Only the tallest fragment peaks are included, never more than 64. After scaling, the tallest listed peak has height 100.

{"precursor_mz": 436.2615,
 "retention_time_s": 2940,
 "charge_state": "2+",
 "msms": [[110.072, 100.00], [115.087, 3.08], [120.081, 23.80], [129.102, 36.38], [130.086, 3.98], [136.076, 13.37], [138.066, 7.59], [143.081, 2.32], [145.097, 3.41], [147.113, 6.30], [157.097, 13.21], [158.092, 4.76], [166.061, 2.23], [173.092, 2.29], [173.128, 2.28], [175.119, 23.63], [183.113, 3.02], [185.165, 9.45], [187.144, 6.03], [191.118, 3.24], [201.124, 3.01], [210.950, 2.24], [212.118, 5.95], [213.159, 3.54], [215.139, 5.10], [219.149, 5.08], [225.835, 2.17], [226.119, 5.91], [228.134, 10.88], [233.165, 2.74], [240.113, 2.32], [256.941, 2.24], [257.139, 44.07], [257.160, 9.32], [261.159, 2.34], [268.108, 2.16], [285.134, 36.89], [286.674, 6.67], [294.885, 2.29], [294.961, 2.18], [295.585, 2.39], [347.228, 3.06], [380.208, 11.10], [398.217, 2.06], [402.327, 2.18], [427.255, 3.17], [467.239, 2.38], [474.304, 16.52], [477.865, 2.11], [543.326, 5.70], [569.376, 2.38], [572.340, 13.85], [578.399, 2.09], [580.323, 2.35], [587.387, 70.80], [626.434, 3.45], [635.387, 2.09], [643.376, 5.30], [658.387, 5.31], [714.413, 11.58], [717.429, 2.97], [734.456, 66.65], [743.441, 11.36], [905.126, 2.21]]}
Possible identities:
1) HFLSIVR, probability 99%
Precursor error: +1.0 ppm
Matched intensity: 66%
Bond coverage: 4 of 6
Protein: Transcription initiation factor TFIID, subunit BDF1 and related bromodomain proteins (A0A0F7SUG7)
Residues: 268-274
Protein's organism: Phaffia rhodozyma
Observed mass: 870.508 Da
Order not fixed by the main ion series: S4-V6
Peaks accounted for:
110.072 immonium H
120.081 immonium F
158.092 y1-NH3
173.128 internal LS-CO
175.119 y1
183.113 internal LS-H2O
185.165 internal IV-CO
201.124 internal LS
213.159 internal IV
233.165 internal FL-CO
257.139 a2
257.160 y2-NH3
261.159 internal FL
285.134 b2
380.208 b3-H2O
398.217 b3
427.255 parent-H2O++
467.239 b4-H2O
474.304 y4
569.376 y5-H2O
580.323 b5-H2O
587.387 y5
717.429 y6-NH3
734.456 y6

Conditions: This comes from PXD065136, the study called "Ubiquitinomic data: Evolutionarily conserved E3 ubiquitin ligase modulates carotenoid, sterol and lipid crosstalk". The analysed material came from Phaffia rhodozyma. The sample: strain: CBS 6938; genotype: wild type; material: cells; time: 12 h culture; extract: K-ε-GG ubiquitin remnant peptide enrichment. The proteins underwent trypsin digestion. Fragmentation by HCD; spectra measured on Q Exactive HF-X.